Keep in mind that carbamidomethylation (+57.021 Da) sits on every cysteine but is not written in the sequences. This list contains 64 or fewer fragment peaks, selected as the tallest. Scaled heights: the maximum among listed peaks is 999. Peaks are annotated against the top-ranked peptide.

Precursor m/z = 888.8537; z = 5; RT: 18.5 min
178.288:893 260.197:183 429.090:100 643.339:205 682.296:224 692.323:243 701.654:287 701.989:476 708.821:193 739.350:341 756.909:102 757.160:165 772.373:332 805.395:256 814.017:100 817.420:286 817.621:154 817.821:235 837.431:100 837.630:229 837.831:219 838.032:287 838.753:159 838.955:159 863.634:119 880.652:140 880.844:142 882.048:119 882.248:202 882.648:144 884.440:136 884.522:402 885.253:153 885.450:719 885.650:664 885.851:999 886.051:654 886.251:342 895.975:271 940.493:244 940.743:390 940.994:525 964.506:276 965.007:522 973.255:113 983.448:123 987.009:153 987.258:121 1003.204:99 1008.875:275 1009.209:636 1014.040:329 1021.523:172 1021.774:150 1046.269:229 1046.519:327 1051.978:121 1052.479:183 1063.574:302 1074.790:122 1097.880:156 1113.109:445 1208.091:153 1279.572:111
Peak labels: prec-NH3^5 2nd isotope 885.85, prec-NH3^5 885.45, prec-NH3^5 isotope 885.65, prec-NH3^5 3rd isotope 886.05, y26+++ isotope 1009.21, y16++ isotope 965.01, b19+++ isotope 701.99, y19++ 1113.11, y7 884.52, b20+++ 739.35, b21+++ 772.37, y17++ 1014.04, y18++ 1063.57, b19+++ 701.65, y37^5 3rd isotope 838.03, y16++ 964.51, y26+++ 1008.88, y15++ 895.98, b22+++ 805.40, y37^5 isotope 837.63, b6 682.30, y37^5 2nd isotope 837.83, y16+++ 643.34, b13++ 708.82, b19++ isotope 1052.48, y2 260.20, y14++ 838.96, prec-H2O^5 885.25, b18++ 983.45, b19++ 1051.98, b12 1279.57, y37^5 837.43
Interpretation: WATHGEPSEVNAHPHVSEHIVVVHNGIIENHEPLREELK 0.90
Molecular formula: C196H299N59O60; Precursor error: +3.6 ppm; Share of listed intensity explained: 61%; Order taken from the database: W1-A2, T3-E6, P7-A12, P14-E18, G26-E32, P33-E37, L38-K39

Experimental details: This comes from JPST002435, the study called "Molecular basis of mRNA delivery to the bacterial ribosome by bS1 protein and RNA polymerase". The specimen is from Escherichia coli. Experimental condition: fraction: peptide SEC fraction 5. The protease used was trypsin. Fragmentation by HCD; spectra measured on Orbitrap Fusion Lumos.